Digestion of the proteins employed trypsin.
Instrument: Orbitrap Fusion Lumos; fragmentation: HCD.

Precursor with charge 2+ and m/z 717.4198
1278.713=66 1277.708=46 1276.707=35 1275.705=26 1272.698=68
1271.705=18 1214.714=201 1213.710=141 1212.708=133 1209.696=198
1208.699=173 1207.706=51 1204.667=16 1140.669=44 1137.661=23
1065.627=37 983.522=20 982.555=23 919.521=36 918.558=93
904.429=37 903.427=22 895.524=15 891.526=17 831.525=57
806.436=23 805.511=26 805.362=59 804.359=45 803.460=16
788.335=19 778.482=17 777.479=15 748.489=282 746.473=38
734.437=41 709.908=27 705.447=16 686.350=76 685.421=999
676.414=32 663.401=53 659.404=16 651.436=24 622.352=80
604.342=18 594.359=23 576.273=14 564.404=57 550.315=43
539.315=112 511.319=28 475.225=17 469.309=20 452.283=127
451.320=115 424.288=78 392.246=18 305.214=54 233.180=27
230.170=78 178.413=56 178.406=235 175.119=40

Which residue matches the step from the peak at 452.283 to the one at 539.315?
The distance between the peaks is 87.032, which fits the residue mass of serine (S), 87.032.

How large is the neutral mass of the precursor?
Take the m/z, subtract 1.00728, multiply what remains by 2, and you get 1432.825 Da.

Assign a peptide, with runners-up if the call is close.
[TMTpro]-FSM[Oxidation]PSLK[TMTpro] 99%

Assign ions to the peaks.
p-CH4SO^2: 685.421
y4: 748.489
b1: 452.283
y1: 451.320
b2: 539.315
y6-CH4SO: 918.558
b3-CH4SO: 622.352
a1: 424.288
b3: 686.350
y5-CH4SO: 831.525
y2: 564.404
whole tag: 305.214
b6-CH4SO: 919.521
a2: 511.319
y3: 651.436
y6: 982.555
b5-CH4SO: 806.436
b6: 983.522
y5: 895.524

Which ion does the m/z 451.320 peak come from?
At m/z 451.320 the ion is y1, which denotes the last residue (K), charge 1+.

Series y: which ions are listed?
y1, y2, y3, y4, y5 and y6.

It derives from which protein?
Neuroblast differentiation-associated protein AHNAK (AHNAK, Q09666), residues 1006 to 1012.